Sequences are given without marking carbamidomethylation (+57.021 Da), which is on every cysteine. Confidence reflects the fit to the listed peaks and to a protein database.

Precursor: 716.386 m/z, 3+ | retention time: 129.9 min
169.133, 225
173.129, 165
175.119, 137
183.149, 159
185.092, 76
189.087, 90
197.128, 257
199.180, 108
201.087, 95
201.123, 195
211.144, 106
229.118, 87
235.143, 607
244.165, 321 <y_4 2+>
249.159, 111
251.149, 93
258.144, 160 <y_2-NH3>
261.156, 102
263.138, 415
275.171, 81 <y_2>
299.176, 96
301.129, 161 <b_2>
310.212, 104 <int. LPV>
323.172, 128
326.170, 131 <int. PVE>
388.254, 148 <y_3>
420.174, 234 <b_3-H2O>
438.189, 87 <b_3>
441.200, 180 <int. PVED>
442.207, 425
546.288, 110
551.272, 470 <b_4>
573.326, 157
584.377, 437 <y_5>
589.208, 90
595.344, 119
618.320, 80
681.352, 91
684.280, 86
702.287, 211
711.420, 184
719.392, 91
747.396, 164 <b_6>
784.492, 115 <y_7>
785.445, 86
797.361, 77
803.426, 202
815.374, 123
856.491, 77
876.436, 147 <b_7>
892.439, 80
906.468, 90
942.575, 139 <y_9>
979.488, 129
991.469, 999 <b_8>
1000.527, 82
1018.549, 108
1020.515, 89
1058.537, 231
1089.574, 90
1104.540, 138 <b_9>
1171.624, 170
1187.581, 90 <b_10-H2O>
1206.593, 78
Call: HYHLPVEDLTSASLPVIQK [secure, 99%]
PTMs: none
Chemical formula: C98H155N25O29
Theoretical neutral mass: 2146.1423 Da
Matched intensity: 39%
Bond coverage: 13 of 18
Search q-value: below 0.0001
Precursor neutral mass: 2146.136 Da

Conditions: Material from Schistosoma mansoni was analysed. Sample details: material: male posterior third (back end); time: adult, 45 days after mouse infection; sex: male. Proteolysis: trypsin.